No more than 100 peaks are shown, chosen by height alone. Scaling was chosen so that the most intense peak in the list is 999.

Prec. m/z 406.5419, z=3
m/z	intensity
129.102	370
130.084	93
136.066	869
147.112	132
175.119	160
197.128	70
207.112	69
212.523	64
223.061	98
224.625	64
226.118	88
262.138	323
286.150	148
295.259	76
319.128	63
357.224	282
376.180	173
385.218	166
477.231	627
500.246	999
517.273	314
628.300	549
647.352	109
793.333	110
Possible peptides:
1. RQ(+0.98)VDQLTNDK (99%)
Mods: deamidation on Q2
Formula: C49H84N16O20
Theoretical neutral mass: 1216.6048 Da
Share of listed intensity explained: 64%
Bond coverage: 8 of 9
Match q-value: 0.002
Protein's organism: Homo sapiens
Precursor neutral mass: 1216.604 Da
Order taken from the database: R1-Q2
Peak annotations: 500.246 is b4, 477.231 is y4, 628.300 is b5, 129.102 is y1-H2O, 262.138 is y2, 357.224 is a3, 376.180 is y3, 385.218 is b3, 286.150 is b2, 147.112 is y1, 130.084 is y1-NH3

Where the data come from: Taxon: Homo sapiens. The sample: material: cancer cell line. The enzyme used for digestion was trypsin. Instrument for these spectra: Q Exactive Plus.